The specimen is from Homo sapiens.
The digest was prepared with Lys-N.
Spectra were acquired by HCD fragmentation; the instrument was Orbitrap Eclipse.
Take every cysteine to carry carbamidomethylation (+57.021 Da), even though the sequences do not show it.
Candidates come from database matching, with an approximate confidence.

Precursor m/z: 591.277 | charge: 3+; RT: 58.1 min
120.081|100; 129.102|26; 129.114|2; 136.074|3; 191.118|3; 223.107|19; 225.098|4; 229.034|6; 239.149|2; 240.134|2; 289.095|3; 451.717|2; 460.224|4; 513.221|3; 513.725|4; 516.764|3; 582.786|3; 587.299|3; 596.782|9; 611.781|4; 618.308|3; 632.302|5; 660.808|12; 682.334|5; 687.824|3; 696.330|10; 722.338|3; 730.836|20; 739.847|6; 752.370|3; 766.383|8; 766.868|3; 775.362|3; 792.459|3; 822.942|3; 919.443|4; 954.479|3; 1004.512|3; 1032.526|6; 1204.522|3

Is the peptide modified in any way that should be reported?
No, nothing to report.

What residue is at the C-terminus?
That is glycine (G).

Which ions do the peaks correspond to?
120.081: b2-18^2+
136.074: imm Y
223.107: y2
239.149: b2-18
240.134: b2-17
289.095: internal CAG
451.717: b7-17^2+
460.224: b7^2+
516.764: b8^2+
596.782: b9^2+
632.302: b10^2+
660.808: b11^2+
687.824: b12-17^2+
696.330: b12^2+
730.836: b13-18^2+
739.847: b13^2+
775.362: b14^2+
919.443: b7
1032.526: b8

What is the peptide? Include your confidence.
KQFNYTHICAGASAFG
How sure: 0.99

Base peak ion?
You are looking at b2-18^2+ at m/z 120.081, which corresponds to the first 2 residues (KQ), charge 2+ after loss of water.

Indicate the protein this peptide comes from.
Electron transfer flavoprotein subunit alpha, mitochondrial (ETFA, P13804), residues 101 to 116.

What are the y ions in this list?
y2.

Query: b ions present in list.
b7, b8, b9, b10, b11, b12, b13 and b14.